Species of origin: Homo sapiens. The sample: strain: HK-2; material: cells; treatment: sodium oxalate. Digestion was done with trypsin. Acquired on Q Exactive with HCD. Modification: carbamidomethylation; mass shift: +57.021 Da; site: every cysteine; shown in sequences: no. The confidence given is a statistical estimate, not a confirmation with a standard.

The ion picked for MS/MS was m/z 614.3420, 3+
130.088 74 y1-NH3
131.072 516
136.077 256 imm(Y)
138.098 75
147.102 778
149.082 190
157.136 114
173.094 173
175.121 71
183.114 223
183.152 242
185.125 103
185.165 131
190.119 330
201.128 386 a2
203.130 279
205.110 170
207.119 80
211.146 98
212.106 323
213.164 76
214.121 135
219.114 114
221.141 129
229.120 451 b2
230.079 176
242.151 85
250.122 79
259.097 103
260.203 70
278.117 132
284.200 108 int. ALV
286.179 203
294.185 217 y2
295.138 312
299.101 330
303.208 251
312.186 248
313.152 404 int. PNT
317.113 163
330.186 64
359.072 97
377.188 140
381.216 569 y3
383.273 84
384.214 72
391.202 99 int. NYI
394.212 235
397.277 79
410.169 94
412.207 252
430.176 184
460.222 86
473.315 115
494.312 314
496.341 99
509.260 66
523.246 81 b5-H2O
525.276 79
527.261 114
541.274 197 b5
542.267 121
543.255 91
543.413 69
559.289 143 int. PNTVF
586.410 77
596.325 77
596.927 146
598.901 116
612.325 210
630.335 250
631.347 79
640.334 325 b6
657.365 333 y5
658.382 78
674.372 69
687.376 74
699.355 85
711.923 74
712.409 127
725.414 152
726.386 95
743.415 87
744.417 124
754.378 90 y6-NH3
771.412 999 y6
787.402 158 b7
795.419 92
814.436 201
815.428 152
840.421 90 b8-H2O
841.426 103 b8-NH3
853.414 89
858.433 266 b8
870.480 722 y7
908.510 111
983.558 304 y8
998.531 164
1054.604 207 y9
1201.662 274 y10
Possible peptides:
1. LDPNTVFALVNYISFK | very strong, 99%
Calculated monoisotopic mass: 1839.9771 Da; Mass error: +14.7 ppm; Explained intensity: 37%; Bond coverage: 10 of 15; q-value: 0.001; From protein: Alpha-1-antiproteinase (SERPINA1, P34955); Order not fixed by the main ion series: L1-D2, P3-T5, Y12-I13, F15-K16